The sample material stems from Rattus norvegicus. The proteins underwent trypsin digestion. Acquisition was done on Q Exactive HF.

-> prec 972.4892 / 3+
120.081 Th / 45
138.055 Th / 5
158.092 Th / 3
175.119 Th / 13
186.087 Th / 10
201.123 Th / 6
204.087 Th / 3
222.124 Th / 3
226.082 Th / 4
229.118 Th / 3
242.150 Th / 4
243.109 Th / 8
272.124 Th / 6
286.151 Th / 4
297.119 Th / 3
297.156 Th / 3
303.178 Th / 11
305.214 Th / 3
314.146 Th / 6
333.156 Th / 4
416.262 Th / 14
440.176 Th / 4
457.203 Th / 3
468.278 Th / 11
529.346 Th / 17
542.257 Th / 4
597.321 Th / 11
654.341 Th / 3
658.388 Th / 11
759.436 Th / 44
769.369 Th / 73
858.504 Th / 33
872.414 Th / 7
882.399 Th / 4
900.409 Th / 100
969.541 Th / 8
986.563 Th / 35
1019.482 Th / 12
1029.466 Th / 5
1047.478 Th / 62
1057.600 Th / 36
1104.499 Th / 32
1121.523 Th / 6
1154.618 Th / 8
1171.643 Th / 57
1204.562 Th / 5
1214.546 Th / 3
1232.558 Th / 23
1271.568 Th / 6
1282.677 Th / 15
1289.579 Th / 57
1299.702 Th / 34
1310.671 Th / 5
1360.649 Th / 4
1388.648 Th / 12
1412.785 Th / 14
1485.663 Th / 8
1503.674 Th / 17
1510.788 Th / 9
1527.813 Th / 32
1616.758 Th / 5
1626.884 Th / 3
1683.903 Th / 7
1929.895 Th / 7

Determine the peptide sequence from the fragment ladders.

Precursor (3+) at m/z 972.4892: neutral mass 2914.446 Da.

y series read C-terminus first; origin at water plus a proton (19.018):
y1 175.119: +156.101 = R
y2 303.178: +128.059 = Q
y3 416.262: +113.084 = L/I
y4 529.346: +113.084 = L/I
y5 658.388: +129.042 = E
y6 759.436: +101.048 = T
y7 858.504: +99.068 = V
y8 986.563: +128.059 = Q
y9 1057.600: +71.037 = A
y10 1171.643: +114.043 = N
y11 1299.702: +128.059 = Q
y12 1412.785: +113.083 = L/I
y13 1527.813: +115.028 = D
y14 1626.884: +99.071 = V
y15 1683.903: +57.019 = G
Whole peptide (MH+) minus the last y ion: 1231.55 = unidentified residues

For the b series, read from the N-terminus and start from a proton (1.007):
b1 468.278: +467.271 = Y with the terminal +304.21
b2 597.321: +129.043 = E
b3 654.341: +57.020 = G
b4 769.369: +115.028 = D
b5 900.409: +131.040 = M
b6 1047.478: +147.069 = F
b7 1104.499: +57.021 = G
b8 1232.558: +128.059 = Q
b9 1289.579: +57.021 = G
b10 1388.648: +99.069 = V
b11 1503.674: +115.026 = D
b12 1616.758: +113.084 = L/I
b? 1929.895: +313.137 = unidentified residues

Assigned peptide [+304.2071]-YEGDMFGQGVDLQNAQVTELLQR, theoretical mass 2914.446 Da. Telling L from I takes more than these masses.

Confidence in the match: 0.99
Fragment ions: b5 900.409, b4 769.369, b6 1047.478, b9 1289.579, y10 1171.643, imm(F) 120.081, y6 759.436, y9 1057.600, y8 986.563, y11 1299.702, y7 858.504, b7 1104.499, y13 1527.813, b8 1232.558, y4 529.346, b11 1503.674, y11-NH3 1282.677, y3 416.262, y12 1412.785, y1 175.119, b10 1388.648, a6 1019.482, b1 468.278, y2 303.178, y5 658.388, b2 597.321, int GQ 186.087, y13-NH3 1510.788, b11-H2O 1485.663, y10-NH3 1154.618, y8-NH3 969.541, int QN 243.109, a5 872.414, b15 1929.895, y15 1683.903, b9-H2O 1271.568, int GVD 272.124, int VT 201.123, int QNA 314.146, a8 1204.562, b6-H2O 1029.466, b12 1616.758, int FGQ 333.156, y2-NH3 286.151, a10 1360.649, b5-H2O 882.399, int LQ 242.150, y1-NH3 158.092, b8-H2O 1214.546, b3 654.341, y14 1626.884, whole tag 305.214, int DL 229.118